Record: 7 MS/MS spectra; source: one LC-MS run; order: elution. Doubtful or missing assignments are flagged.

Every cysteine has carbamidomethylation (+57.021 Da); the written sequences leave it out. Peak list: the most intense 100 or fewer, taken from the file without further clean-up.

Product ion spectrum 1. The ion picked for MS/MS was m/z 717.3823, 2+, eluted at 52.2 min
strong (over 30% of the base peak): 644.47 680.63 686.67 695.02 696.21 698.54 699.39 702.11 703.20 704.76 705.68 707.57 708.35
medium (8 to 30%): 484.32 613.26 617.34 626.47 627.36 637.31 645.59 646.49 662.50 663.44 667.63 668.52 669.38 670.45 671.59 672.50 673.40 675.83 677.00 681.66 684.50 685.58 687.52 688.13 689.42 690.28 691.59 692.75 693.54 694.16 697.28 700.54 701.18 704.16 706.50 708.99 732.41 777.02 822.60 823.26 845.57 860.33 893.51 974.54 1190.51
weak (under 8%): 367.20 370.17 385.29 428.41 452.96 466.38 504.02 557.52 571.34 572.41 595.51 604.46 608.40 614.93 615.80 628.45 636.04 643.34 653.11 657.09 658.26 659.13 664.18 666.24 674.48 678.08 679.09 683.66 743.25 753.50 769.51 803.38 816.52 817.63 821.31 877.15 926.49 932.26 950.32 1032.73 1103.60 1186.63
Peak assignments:
732.41: y6
845.57: y7
974.54: y8
1103.60: y9
1190.51: y10
702.11: b7
571.34: b6-H2O
926.49: b9-H2O
708.35: p-H2O++
Call: AATSEEILEVHTK[Label:13C(6)]
Match confidence: near certain
Elemental formula: C55[13C]6H102N16O23
Theoretical neutral mass: 1432.7505 Da
Source protein: Histone deacetylase HDA1 (HDA1, P53973)
Position in protein: 125-137

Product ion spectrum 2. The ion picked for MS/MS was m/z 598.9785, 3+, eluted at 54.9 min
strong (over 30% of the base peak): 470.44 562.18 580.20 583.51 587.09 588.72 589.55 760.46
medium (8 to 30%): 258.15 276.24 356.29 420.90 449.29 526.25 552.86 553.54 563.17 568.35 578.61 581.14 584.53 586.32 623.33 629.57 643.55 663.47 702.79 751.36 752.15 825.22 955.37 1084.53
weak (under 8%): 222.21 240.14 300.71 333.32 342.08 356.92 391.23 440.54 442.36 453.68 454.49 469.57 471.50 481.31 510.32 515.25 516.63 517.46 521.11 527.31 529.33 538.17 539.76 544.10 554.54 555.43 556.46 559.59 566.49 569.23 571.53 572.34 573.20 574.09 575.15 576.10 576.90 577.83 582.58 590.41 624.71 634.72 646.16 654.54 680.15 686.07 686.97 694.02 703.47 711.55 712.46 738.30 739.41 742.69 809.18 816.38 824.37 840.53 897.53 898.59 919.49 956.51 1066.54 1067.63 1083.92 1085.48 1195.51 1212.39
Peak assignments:
510.32: y4
623.33: y5
738.30: y6
898.59: y7
955.37: y8
1084.53: y9
663.47: y11++
760.46: y13++
276.24: b2
333.32: b3
470.44: b4
583.51: b5
711.55: b6
356.29: b6++
840.53: b7
420.90: b7++
897.53: b8
449.29: b8++
587.09: b10++
643.55: b11++
751.36: y13-H2O++
258.15: b2-H2O
471.50: b4 M+1
584.53: b5 M+1
712.46: b6 M+1
739.41: y6 M+1
956.51: y8 M+1
1085.48: y9 M+1
Call: R[Label:13C(6)]LGHIQEGCDILDEK[Label:13C(6)]
Match confidence: near certain
Elemental formula: C62[13C]12H123N23O26S
Theoretical neutral mass: 1793.9133 Da
Source protein: IML2-like protein YKR018C (YKR018C, P36114)
Position in protein: 628-642

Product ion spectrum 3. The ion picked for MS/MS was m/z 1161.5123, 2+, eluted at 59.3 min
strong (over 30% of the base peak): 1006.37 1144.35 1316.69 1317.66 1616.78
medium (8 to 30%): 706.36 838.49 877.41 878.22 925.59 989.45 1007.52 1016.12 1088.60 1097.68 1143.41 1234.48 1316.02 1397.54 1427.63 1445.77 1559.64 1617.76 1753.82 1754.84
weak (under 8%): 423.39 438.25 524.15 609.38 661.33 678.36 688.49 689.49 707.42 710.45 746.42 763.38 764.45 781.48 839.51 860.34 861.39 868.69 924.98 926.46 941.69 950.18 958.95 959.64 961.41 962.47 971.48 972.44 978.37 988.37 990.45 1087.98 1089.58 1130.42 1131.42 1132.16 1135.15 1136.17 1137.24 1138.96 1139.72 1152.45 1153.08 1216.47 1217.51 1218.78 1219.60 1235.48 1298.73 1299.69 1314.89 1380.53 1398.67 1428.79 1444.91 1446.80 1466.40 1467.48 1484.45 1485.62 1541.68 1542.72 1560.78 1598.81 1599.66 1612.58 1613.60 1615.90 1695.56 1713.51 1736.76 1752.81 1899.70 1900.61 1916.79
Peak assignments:
423.39: y3
609.38: y5
710.45: y6
781.48: y7
838.49: y8
925.59: y9
1088.60: y10
1219.60: y11
1316.69: y12
1445.77: y13
1559.64: y14
1616.78: y15
1753.82: y16
958.95: y17++
1016.12: y18++
1097.68: y19++
706.36: b6
763.38: b7
877.41: b8
1006.37: b9
1234.48: b11
1397.54: b12
1541.68: b14
1612.58: b15
1298.73: y12-H2O
1427.63: y13-H2O
1598.81: y15-H2O
1599.66: y15-NH3
1736.76: y16-NH3
746.42: b7-NH3
860.34: b8-NH3
988.37: b9-H2O
989.45: b9-NH3
1216.47: b11-H2O
1217.51: b11-NH3
1380.53: b12-NH3
1752.81: b17-H2O
678.36: a6
978.37: a9
707.42: b6 M+1
839.51: y8 M+1
861.39: b8-NH3 M+1
878.22: b8 M+1
926.46: y9 M+1
990.45: b9-NH3 M+1
1007.52: b9 M+1
1089.58: y10 M+1
1235.48: b11 M+1
1317.66: y12 M+1
1398.67: b12 M+1
1428.79: y13-H2O M+1
1446.80: y13 M+1
1560.78: y14 M+1
1613.60: b15 M+1
1617.76: y15 M+1
1754.84: y16 M+1
Call: AGYNYHGNEPMYSGATGEELR[Label:13C(6)]
Match confidence: near certain
Elemental formula: C93[13C]6H142N28O35S
Theoretical neutral mass: 2321.0114 Da
Source protein: DNA-directed RNA polymerase I subunit RPA135 (RPA135, P22138)
Position in protein: 1003-1023

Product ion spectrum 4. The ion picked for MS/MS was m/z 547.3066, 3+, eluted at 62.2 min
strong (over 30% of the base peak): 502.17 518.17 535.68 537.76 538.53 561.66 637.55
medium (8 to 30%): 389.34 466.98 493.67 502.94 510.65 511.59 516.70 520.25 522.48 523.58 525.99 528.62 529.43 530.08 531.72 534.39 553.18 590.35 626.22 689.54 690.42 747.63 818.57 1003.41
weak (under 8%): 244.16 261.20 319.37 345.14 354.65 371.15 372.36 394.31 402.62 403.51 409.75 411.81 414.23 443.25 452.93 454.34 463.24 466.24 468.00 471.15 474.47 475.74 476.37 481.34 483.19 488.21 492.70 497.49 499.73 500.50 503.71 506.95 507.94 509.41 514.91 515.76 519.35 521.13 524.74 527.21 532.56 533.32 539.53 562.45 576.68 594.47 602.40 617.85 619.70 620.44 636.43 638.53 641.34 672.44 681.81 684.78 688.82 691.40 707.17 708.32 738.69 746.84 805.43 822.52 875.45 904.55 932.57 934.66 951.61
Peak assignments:
637.55: y5
822.52: y7
951.61: y8
525.99: y9++
590.35: b5
689.54: b6
818.57: b7
932.57: b8
466.98: b8++
502.17: b9++
638.53: y5 M+1
Call: K[Label:13C(6)]VNELVENALEQNK[Label:13C(6)]
Match confidence: likely

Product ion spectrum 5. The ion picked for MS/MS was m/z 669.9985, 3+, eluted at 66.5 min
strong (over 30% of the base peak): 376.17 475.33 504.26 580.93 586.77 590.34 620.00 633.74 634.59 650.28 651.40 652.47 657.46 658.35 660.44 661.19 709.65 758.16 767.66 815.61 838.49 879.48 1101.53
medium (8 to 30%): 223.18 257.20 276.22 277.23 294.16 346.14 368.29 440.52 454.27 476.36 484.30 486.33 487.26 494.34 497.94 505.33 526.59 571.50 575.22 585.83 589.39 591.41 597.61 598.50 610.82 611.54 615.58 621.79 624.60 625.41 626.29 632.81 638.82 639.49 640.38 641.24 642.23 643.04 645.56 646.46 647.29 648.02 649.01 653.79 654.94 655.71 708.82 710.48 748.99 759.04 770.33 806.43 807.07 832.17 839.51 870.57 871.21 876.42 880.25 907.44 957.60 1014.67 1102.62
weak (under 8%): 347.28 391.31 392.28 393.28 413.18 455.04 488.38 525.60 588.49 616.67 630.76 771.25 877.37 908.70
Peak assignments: -
Call: no reliable match

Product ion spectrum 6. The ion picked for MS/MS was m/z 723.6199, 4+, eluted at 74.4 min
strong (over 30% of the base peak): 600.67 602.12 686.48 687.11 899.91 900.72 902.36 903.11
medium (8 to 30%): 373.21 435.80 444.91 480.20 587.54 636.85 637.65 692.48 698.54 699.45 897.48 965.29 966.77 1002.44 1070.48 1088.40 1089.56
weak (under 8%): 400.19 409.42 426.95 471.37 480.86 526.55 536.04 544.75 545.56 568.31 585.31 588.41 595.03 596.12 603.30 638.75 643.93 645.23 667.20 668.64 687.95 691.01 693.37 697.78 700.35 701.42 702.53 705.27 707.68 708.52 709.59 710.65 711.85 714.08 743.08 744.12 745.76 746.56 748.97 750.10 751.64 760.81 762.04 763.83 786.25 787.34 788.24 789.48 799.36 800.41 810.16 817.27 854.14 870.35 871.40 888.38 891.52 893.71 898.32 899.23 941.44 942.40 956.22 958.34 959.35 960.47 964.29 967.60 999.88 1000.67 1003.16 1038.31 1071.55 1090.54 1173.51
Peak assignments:
902.36: y16++
602.12: y16+++
966.77: y17++
1002.44: y18++
888.38: b9
480.20: b10++
1070.48: b11-H2O
444.91: b9++ or b4
692.48: b14-H2O++ or y19+++
1088.40: b11 or y20++
1071.55: b11-H2O M+1
Call: QNTTSAITAAEPESLVVPIHVQGDHDR[Label:13C(6)]
Match confidence: very likely
Elemental formula: C116[13C]6H197N37O44
Theoretical neutral mass: 2890.4516 Da
Source protein: Uncharacterized protein YER034W (YER034W, P40022)
Position in protein: 132-158

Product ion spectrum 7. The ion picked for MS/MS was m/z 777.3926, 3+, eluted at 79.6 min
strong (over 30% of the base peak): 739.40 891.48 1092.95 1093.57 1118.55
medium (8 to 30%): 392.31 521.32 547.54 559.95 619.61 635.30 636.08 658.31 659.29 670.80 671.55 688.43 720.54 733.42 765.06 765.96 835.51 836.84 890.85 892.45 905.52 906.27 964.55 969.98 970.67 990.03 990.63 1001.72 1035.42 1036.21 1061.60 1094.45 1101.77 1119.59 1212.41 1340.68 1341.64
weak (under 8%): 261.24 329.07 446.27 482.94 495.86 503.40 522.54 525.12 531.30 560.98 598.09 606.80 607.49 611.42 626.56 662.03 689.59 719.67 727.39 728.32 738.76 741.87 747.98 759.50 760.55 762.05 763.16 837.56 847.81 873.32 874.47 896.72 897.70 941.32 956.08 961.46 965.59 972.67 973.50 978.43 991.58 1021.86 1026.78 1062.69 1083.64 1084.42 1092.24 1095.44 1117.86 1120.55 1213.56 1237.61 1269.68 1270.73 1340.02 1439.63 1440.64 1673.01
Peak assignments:
891.48: y7
446.27: y7++
990.63: y8
495.86: y8++
1061.60: y9
1118.55: y10
559.95: y10++
739.40: y19+++
531.30: b5
970.67: b8
1212.41: b10
606.80: b10++
1269.68: b11
635.30: b11++
1340.68: b12
670.80: b12++
1439.63: b13
720.54: b13++
759.50: y6-H2O
874.47: y7-NH3
973.50: y8-NH3
892.45: y7 M+1
991.58: y8 M+1
1062.69: y9 M+1
1119.59: y10 M+1
1213.56: b10 M+1
1270.73: b11 M+1
1341.64: b12 M+1
1440.64: b13 M+1
Call: DGR[Label:13C(6)]PVYFEELGAVNLHEMNK[Label:13C(6)]
Match confidence: very likely
Elemental formula: C90[13C]12H156N28O32S
Theoretical neutral mass: 2329.1564 Da
Source protein: SEC14 cytosolic factor (SEC14, P24280)
Position in protein: 117-136

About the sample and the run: The sample analysed here came from Saccharomyces cerevisiae. Alpha-factor G1 arrest, one synchronized cycle with stable isotope amino acid pulse labelling of new proteins, separation of mother and daughter cells, protein fractionation into up to 24 fractions, LC-MS/MS on LTQ Orbitrap. Experimental condition: material: daughter cells; treatment: alpha-factor synchronization; time: one cell cycle after G1 release; fraction: fraction 6. The proteins were cleaved with trypsin. Acquisition was done on LTQ Orbitrap. Fragment tolerance: 0.5 m/z.